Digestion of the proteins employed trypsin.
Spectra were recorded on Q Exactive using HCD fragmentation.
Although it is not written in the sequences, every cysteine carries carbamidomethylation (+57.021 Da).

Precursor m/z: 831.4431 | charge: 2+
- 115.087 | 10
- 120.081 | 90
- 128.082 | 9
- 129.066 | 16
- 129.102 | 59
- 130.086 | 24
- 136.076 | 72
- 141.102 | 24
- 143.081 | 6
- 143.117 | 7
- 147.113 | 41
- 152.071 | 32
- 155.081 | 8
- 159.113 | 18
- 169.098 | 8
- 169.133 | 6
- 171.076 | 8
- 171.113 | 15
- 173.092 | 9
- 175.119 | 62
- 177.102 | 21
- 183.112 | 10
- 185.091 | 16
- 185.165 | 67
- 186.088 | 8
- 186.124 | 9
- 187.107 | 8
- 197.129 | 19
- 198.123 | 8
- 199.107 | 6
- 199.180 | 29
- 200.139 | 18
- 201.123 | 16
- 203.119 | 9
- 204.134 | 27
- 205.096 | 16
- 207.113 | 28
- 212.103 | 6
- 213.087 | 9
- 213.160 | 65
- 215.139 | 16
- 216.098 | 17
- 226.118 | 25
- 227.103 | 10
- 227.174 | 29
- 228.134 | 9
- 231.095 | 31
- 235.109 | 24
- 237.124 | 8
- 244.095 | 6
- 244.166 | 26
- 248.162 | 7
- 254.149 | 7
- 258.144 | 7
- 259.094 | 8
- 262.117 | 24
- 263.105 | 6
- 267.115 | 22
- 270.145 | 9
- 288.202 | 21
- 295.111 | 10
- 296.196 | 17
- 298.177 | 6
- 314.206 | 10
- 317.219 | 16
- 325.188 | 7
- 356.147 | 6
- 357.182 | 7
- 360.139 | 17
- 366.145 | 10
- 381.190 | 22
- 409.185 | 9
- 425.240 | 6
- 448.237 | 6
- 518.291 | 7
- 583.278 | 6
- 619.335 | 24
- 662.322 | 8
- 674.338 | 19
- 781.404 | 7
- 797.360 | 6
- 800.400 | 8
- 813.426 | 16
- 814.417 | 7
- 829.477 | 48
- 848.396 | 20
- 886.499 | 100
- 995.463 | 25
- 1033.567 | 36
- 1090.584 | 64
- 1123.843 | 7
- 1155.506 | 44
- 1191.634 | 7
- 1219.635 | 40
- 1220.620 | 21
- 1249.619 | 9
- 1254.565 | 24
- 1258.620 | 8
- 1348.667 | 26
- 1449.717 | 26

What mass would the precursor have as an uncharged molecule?
Mass (neutral) 1660.872 Da, computed as (m/z − 1.00728) × 2.

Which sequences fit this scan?
VLTEEGFGPITTEIR [99%]

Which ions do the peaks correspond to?
175.119 = y(1) | 288.202 = y(2) | 518.291 = y(4) | 619.335 = y(5) | 829.477 = y(7) | 886.499 = y(8) | 1033.567 = y(9) | 1090.584 = y(10) | 1219.635 = y(11) | 1348.667 = y(12) | 1449.717 = y(13) | 213.160 = b(2) | 314.206 = b(3) | 296.196 = b(3)-H2O | 425.240 = b(4)-H2O | 185.165 = a(2) | 262.117 = internal-GFG | 360.139 = internal-TEE | 120.081 = imm(F)

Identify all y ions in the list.
y1, y2, y4, y5, y7, y8, y9, y10, y11, y12 and y13.